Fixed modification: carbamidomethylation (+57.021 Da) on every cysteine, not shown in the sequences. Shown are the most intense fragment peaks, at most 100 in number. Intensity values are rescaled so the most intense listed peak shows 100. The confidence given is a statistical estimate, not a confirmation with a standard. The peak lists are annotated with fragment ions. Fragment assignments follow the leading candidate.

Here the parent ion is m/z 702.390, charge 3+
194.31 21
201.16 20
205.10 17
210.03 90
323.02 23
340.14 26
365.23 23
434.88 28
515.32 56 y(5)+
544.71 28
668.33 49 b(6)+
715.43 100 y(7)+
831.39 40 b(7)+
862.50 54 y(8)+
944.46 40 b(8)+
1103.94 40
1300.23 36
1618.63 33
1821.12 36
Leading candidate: VPDENIYLVSLFISPTGLK
Estimated probability: 90%
Formula: C99H157N21O29 | Monoisotopic mass: 2104.1456 Da | Explained intensity: 45% | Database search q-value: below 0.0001 | Protein match: Phosphoribosyltransferase domain-containing protein (C47B2.2, Q9U3L5) | Protein positions: 181-199 | Taxon: Caenorhabditis elegans | Order not fixed by the main ion series: V1-I6, V9-L11, I13-S14, P15-K19

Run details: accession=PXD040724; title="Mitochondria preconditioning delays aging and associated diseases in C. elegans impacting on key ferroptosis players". Source species: Caenorhabditis elegans. Experimental condition: material: whole worms; extract: tryptic digest of worm lysate. Digestion was done with trypsin. These spectra were measured on Q Exactive.